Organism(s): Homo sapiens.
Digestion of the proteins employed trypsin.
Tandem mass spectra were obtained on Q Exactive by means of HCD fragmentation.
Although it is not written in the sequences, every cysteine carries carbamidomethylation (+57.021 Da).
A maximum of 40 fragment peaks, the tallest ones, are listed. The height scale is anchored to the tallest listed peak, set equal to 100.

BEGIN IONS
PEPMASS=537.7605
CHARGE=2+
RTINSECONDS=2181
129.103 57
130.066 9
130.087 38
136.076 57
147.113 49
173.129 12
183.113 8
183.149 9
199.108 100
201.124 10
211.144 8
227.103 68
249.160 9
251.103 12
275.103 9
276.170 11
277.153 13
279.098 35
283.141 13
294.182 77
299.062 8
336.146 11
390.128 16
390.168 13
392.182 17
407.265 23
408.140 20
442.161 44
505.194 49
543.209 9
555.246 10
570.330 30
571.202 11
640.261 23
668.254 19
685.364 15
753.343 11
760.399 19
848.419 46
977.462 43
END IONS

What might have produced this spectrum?
PEYDYLFK
Confidence: high, 99%
Other candidates: none found

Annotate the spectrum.
199.11 a2, 294.18 y2, 227.10 b2, 136.08 Imm-Y, 129.10 y1-18, 505.19 b4, 147.11 y1, 848.42 y6, 442.16 int(YDY), 977.46 y7, 130.09 y1-17, 279.10 int(YD), 570.33 y4, 640.26 a5, 407.27 y3, 408.14 int(EYD), 668.25 b5, 392.18 int(DYL), 390.13 int(EYD-18), 277.15 y2-17, 390.17 b3, 251.10 int(YD-28), 276.17 y2-18, 571.20 int(EYDY), 555.25 int(YDYL)

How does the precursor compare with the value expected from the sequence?
That is an error of -0.5 ppm, since the calculated m/z is 537.7608.